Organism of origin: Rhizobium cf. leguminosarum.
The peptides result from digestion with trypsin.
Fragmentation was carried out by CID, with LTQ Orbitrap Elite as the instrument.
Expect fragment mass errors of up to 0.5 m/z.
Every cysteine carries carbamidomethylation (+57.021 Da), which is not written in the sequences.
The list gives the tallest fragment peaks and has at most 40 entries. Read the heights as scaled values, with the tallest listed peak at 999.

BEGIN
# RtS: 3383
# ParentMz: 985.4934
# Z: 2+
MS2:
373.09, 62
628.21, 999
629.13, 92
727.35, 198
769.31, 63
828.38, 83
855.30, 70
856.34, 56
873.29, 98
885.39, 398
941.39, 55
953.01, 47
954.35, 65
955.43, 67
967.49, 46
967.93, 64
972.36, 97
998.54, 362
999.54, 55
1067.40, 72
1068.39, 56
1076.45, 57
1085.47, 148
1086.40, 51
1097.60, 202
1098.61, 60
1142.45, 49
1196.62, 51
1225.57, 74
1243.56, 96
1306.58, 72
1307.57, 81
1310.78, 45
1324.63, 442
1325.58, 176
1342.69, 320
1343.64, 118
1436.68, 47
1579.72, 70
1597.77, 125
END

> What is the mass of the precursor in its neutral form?
A neutral mass of 1968.972 Da follows from (m/z − 1.00728) × 2.

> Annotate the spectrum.
y3 +PTR = 373.09 | y6 +PSA = 628.21 | y7 +V = 727.35 | y8 +T = 828.38 | y9 +G = 885.39 | y10 +L = 998.54 | y11 +V = 1097.60 | y12 +V = 1196.62 | y13 +N = 1310.78 | b8 = 873.29 | b9 +V = 972.36 | b10 +L = 1085.47 | b11 +G = 1142.45 | b12 +T = 1243.56 | b13 +V = 1342.69 | b16 +PSA = 1597.77 | b8-H2O = 855.30 | b9-H2O = 954.35 | b9-NH3 = 955.43 | b10-H2O = 1067.40 | b12-H2O = 1225.57 | b13-H2O = 1324.63 | b16-H2O = 1579.72 | y6 isotope = 629.13 | y10 isotope = 999.54 | b10 isotope = 1086.40 | y11 isotope = 1098.61 | b13 isotope = 1343.64

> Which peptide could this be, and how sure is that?
- TQAEDDNVVLGTVPSAPTR 0.99